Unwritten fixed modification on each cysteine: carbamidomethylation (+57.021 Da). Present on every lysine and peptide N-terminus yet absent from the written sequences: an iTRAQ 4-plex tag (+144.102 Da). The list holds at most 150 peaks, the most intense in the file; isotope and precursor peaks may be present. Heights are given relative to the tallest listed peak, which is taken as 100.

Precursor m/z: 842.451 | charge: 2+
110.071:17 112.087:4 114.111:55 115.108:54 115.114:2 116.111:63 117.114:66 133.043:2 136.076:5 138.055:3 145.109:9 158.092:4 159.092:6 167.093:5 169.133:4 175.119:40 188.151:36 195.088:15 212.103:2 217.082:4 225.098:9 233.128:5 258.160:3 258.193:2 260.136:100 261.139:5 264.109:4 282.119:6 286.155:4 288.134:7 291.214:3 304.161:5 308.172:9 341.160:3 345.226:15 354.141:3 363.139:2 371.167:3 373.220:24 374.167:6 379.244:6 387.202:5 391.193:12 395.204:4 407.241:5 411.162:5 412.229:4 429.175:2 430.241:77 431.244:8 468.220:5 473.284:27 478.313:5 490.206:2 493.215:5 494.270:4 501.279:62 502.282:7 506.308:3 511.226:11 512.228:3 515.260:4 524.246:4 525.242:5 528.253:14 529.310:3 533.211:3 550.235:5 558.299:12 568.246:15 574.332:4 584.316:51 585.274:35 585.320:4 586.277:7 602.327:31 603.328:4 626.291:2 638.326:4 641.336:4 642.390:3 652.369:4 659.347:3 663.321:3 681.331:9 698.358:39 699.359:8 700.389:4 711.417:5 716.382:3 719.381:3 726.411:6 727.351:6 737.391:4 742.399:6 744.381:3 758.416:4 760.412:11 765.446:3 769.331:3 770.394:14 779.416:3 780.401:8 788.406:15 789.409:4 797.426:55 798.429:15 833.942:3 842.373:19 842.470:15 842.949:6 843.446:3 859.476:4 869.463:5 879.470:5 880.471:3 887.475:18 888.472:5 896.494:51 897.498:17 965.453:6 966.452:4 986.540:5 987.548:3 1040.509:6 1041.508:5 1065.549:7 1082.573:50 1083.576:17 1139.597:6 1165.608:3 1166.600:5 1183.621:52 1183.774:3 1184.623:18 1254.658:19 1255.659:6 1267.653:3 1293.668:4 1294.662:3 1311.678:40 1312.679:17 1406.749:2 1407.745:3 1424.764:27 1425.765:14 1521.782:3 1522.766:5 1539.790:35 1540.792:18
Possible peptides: {"DLGATWVVLGHSER": "near certain, 99%"}
Modifications: only the fixed ones; Monoisotopic mass: 1682.8862 Da; Bond coverage: 13 of 13; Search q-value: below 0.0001; Protein: Triosephosphate isomerase (Tpi1, P17751); Organism: Mus musculus; Measured neutral mass: 1682.887 Da; Residues whose order the peaks leave open: none
Matched peaks:
260.136 → b1
430.241 → b3
117.114 → tag reporter
116.111 → tag reporter
501.279 → b4
114.111 → tag reporter
797.426 → y7
115.108 → tag reporter
1183.621 → y10
896.494 → y8
584.316 → b5-H2O
1082.573 → y9
175.119 → y1
1311.678 → y12
698.358 → y6
585.274 → y5
602.327 → b5
473.284 → a4
1424.764 → y13
373.220 → b2
1254.658 → y11
887.475 → b7
1184.623 → y10 iso1
110.071 → imm(H)
1312.679 → y12 iso1
1083.576 → y9 iso1
897.498 → y8 iso1
788.406 → b6
195.088 → int(GH)
345.226 → a2
798.429 → y7 iso1
568.246 → y5-NH3
1425.765 → y13 iso1
528.253 → y4
770.394 → b6-H2O
391.193 → y3
511.226 → y4-NH3
760.412 → a6
225.098 → int(HS)
145.109 → cleaved tag
681.331 → y6-NH3
308.172 → int(LGH)
699.359 → y6 iso1
431.244 → b3 iso1
780.401 → y7-NH3
288.134 → int(TW)
502.282 → b4 iso1
1065.549 → y9-NH3
586.277 → y5 iso1
159.092 → imm(W)
1255.659 → y11 iso1
374.167 → y3-NH3
282.119 → int(GHS)
387.202 → int(TWV)
407.241 → int(VLGH)
879.470 → y8-NH3
986.540 → b8
869.463 → b7-H2O
1166.600 → y10-NH3
888.472 → b7 iso1
411.162 → int(GHSE)
167.093 → int(GH-CO)
304.161 → y2
261.139 → b1 iso1
412.229 → b3-H2O
574.332 → a5
217.082 → int(SE)
1293.668 → y12-H2O
158.092 → y1-NH3
264.109 → int(GHS-H2O)
395.204 → int(LGHS)
585.320 → b5-H2O iso1
859.476 → a7
603.328 → b5 iso1
789.409 → b6 iso1
286.155 → int(WV)
112.087 → imm(R-NH3)
1294.662 → y12-H2O iso1
258.160 → int(WV-CO)
1165.608 → y10-H2O
880.471 → y8-NH3 iso1
354.141 → int(HSE)
1407.745 → y13-NH3
833.942 → precursor-NH3 2+
987.548 → b8 iso1
512.228 → y4-NH3 iso1
779.416 → y7-H2O
1406.749 → y13-H2O
115.114 → tag reporter

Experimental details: Organism: Mus musculus. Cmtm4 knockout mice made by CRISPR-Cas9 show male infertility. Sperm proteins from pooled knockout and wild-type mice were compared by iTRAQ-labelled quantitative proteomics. The sample: material: sperm; itraq mix: Cmtm4 knockout and wild type. Digestion protease: trypsin. Acquisition instrument: Q Exactive.